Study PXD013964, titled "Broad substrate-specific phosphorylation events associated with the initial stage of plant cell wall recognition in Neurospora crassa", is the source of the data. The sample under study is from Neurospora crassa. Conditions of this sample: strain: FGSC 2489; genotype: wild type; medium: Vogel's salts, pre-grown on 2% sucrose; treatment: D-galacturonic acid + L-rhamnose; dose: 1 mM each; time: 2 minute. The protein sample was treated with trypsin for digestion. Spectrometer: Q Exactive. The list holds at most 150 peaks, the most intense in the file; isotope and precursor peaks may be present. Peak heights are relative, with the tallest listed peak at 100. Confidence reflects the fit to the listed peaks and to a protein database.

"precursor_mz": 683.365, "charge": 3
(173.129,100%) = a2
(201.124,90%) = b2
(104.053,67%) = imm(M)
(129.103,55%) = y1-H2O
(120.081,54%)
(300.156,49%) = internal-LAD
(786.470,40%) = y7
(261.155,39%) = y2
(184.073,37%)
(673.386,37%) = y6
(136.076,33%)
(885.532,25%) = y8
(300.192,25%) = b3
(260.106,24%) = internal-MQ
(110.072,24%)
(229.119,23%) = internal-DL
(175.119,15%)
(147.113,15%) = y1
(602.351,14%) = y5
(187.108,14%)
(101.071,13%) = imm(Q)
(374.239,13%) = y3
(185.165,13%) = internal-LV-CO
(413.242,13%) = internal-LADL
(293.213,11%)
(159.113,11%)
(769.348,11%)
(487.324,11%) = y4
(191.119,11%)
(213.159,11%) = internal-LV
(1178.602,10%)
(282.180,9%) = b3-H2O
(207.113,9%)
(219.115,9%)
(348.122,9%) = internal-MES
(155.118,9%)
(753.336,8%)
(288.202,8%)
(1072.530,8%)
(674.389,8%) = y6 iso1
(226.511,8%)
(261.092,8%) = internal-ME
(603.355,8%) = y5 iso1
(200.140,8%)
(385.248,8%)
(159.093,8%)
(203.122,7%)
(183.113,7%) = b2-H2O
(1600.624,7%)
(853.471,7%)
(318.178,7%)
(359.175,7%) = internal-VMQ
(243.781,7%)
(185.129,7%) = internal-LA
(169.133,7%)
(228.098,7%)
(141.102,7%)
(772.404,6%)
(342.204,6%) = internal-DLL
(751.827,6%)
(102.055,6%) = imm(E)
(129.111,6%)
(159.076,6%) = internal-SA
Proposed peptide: SLVMESSAVMQVLADLLNK - near certain
Mods: none | Calculated mass: 2047.0693 Da | Explained intensity: 66% | Cleavages seen: 10 of 18 | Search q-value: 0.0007 | Source protein: E3 ubiquitin-protein ligase TOM1-like (B11B22.010, Q9P4Z1) | Residues: 3319-3337 | Protein's organism: Neurospora crassa